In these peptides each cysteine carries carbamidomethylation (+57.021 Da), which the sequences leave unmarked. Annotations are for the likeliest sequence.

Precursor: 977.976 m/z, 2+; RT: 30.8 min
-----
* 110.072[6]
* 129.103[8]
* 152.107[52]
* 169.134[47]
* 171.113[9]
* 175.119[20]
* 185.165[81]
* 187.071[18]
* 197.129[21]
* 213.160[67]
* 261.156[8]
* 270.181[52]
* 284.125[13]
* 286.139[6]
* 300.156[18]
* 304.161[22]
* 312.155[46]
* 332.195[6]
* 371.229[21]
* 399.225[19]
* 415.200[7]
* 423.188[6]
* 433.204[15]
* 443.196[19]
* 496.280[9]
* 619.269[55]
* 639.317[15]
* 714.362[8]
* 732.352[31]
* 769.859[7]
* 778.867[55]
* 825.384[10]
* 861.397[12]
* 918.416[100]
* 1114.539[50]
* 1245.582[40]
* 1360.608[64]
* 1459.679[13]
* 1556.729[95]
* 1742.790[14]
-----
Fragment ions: y1 +R 175.119, y2 +E 304.161, y3 +E 433.204, y5 +GE 619.269, y6 +I 732.352, y7 +E 861.397, y8 +G 918.416, y9 +K[+68.0262] 1114.539, y10 +M 1245.582, y11 +D 1360.608, y12 +V 1459.679, y13 +P 1556.729, y13²⁺ 778.867, y15 +GE 1742.790, b2 +VL 213.160, b3 +G 270.181, b4 +E 399.225, b5 +P 496.280, y13-H2O²⁺ 769.859, a2 185.165, a4 371.229, PV-CO internal 169.134, LG internal 171.113, GE internal 187.071, PV internal 197.129, GEP internal 284.125, LGE internal 300.156, PVD internal 312.155, DMK[+68.0262] internal 443.196, PVDMK[+68.0262] internal 639.317
Top hit: VLGEPVDMK[+68.0262]GEIGEEER
Confidence: 0.90
Calculated monoisotopic mass: 1953.9354 Da | Organism: Escherichia coli | Precursor neutral mass: 1953.937 Da

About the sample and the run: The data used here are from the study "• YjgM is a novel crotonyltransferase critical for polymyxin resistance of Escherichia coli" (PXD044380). The sample analysed here came from Escherichia coli. Whole-cell protein digested with trypsin; crotonyl-lysine peptides enriched with anti-crotonyl resin; nanoLC on a 15 cm C18 column with a 40 min gradient; NSI Q Exactive Plus MS/MS. Recorded for this sample: material: whole-cell protein; genotype: wild type; extract: crotonyl-lysine peptide enrichment. The digest was prepared with trypsin. The experiment used HCD for fragmentation.